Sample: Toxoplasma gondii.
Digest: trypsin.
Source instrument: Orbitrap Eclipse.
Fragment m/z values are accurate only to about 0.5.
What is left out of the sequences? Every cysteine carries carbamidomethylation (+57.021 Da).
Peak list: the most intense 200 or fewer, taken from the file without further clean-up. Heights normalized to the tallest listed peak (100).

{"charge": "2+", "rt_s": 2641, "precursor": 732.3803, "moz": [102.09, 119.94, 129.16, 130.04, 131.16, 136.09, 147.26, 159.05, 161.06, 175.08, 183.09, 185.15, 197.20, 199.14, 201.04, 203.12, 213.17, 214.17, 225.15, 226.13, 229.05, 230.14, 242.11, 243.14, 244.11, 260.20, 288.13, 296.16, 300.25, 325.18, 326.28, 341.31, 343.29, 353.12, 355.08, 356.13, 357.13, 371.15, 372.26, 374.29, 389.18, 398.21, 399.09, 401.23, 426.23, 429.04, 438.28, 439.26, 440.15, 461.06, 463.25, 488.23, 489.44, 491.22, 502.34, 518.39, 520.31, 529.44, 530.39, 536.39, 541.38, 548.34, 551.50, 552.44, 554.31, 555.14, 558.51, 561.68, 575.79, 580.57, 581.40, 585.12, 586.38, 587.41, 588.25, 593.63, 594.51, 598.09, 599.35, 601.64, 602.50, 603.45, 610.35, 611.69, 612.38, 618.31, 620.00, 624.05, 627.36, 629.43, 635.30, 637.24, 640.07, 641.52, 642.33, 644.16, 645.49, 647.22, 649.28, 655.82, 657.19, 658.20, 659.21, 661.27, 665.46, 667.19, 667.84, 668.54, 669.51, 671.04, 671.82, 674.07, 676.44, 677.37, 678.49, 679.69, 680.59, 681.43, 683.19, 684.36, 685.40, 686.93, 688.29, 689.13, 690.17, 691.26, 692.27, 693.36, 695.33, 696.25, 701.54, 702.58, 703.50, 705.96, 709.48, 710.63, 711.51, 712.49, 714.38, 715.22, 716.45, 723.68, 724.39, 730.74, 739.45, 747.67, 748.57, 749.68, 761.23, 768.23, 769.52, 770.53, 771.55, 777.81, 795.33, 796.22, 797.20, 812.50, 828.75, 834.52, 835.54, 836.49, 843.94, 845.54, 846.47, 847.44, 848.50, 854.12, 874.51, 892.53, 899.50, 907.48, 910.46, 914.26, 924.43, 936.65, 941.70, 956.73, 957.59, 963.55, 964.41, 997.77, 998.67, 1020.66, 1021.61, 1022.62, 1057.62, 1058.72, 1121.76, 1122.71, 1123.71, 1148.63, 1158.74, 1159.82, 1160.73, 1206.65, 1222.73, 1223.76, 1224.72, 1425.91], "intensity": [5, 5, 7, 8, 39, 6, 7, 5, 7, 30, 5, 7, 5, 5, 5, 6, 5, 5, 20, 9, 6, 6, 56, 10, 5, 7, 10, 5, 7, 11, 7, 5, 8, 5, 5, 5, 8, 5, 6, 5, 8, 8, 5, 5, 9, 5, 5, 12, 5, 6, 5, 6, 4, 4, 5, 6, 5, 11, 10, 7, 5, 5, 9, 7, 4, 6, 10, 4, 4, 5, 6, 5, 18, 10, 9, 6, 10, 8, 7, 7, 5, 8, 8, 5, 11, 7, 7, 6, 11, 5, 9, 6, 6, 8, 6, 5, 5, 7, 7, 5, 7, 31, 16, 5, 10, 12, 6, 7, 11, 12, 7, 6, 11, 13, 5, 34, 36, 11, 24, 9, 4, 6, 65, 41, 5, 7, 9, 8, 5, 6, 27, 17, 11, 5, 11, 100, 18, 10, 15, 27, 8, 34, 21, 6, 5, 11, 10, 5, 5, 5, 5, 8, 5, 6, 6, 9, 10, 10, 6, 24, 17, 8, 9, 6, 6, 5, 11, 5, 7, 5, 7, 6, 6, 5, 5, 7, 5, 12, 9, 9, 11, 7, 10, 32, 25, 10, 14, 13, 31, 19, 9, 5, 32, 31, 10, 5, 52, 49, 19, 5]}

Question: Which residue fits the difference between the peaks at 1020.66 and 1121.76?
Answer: A residue mass of 101.05, that of threonine (T), matches the observed gap of 101.10.

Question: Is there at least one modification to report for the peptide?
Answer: Yes - oxidation on M9.

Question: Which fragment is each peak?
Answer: 242.11 -> b2; 1222.73 -> y11; 1223.76 -> y11 iso1; 723.68 -> prec-H2O++; 1158.74 -> b11-H2O; 1020.66 -> y9; 1121.76 -> y10; 175.08 -> y1; 1021.61 -> y9 iso1; 834.52 -> y7; 225.15 -> b2-NH3; 1122.71 -> y10 iso1; 835.54 -> y7 iso1; 529.44 -> y4; 747.67 -> y6; 325.18 -> b3-H2O; 676.44 -> y5; 288.13 -> y2; 963.55 -> y8; 426.23 -> b4-H2O; 770.53 -> b8-H2O; 343.29 -> b3; 214.17 -> a2; 401.23 -> y3

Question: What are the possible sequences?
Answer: LQTTGESAM[+15.9949]QLLR
Probability correct: 99%

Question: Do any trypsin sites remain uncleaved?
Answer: Missed sites: 0.